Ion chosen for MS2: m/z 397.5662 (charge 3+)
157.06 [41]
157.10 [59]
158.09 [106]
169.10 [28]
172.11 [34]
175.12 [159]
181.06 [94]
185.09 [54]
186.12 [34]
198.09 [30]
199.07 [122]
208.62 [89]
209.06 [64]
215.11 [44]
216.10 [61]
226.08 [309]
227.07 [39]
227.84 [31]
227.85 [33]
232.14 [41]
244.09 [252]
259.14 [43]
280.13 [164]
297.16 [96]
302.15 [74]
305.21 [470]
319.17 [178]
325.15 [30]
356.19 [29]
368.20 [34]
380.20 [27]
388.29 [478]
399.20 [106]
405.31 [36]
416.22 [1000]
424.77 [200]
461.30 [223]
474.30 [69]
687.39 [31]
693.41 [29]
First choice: ENVK(tmtpro)PSGR, 99%
Modifications: a TMTpro tag on K4 | Molecular formula: C44[13C]7H88N14[15N]2O16 | Calculated monoisotopic mass: 1189.6740 Da | Bonds covered: 6 of 7 | Organism: Homo sapiens | Neutral mass: 1189.677 Da
Peak annotations:
157.10: int(PS-CO)
158.09: y1-NH3
175.12: y1
185.09: int(PS)
208.62: y4++
215.11: y2-NH3
216.10: a2
226.08: b2-H2O
227.07: b2-NH3
232.14: y2
244.09: b2
302.15: y3-NH3
305.21: whole tag
319.17: y3
325.15: b3-H2O
399.20: y4-NH3
416.22: y4
424.77: y5++
474.30: y6++

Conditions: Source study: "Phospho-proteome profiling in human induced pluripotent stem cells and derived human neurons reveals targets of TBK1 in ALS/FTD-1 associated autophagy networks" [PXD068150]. Sampled organism(s): Homo sapiens. Sample conditions: method: TMTpro 18-plex, Orbitrap HCD MS2. Enzyme: trypsin. Fragmentation method: HCD.